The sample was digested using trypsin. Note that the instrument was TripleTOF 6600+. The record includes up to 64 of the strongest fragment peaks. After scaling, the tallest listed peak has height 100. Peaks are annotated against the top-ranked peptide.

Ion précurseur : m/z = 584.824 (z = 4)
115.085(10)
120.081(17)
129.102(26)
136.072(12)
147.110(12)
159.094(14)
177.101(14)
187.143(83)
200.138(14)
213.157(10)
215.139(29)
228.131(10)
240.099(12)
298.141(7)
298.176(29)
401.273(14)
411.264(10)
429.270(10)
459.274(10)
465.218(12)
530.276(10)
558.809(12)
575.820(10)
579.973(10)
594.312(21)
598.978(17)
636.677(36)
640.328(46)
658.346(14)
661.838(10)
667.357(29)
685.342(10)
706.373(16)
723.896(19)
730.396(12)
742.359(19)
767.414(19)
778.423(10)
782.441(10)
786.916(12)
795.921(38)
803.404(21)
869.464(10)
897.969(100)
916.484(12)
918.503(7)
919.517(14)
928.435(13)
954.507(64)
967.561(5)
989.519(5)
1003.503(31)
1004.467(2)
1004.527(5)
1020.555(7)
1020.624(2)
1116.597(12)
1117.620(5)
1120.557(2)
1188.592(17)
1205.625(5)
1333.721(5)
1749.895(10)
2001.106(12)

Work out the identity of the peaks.
| m/z | ion |
|---|---|
| 120.081 | immonium F |
| 129.102 | y1-H2O |
| 147.110 | y1 |
| 187.143 | a2 |
| 215.139 | b2 |
| 298.176 | b3-H2O |
| 401.273 | a4 |
| 411.264 | b4-H2O |
| 429.270 | b4 |
| 579.973 | y17^3+ |
| 594.312 | y12-H2O^2+ |
| 598.978 | y18^3+ |
| 636.677 | y19^3+ |
| 658.346 | y13-H2O^2+ |
| 667.357 | y13^2+ |
| 723.896 | y14^2+ |
| 767.414 | y15^2+ |
| 782.441 | y8 |
| 786.916 | y16-H2O^2+ |
| 795.921 | y16^2+ |
| 869.464 | y17^2+ |
| 897.969 | y18^2+ |
| 919.517 | y9 |
| 954.507 | y19^2+ |
| 1020.555 | y10 |
| 1188.592 | y12-NH3 |
| 1205.625 | y12 |
| 1333.721 | y13 |

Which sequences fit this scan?
LTTIIGFGSLQQGTHSVHGAALK
Match confidence: high

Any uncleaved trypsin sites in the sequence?
Count: 0.

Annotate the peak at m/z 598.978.
The identity of the m/z 598.978 peak is y18^3+: the last 18 residues (GFGSLQQGTHSVHGAALK), charge 3+.

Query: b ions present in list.
b2 and b4.

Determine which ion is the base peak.
That peak, m/z 897.969, is y18^2+: the last 18 residues (GFGSLQQGTHSVHGAALK), charge 2+.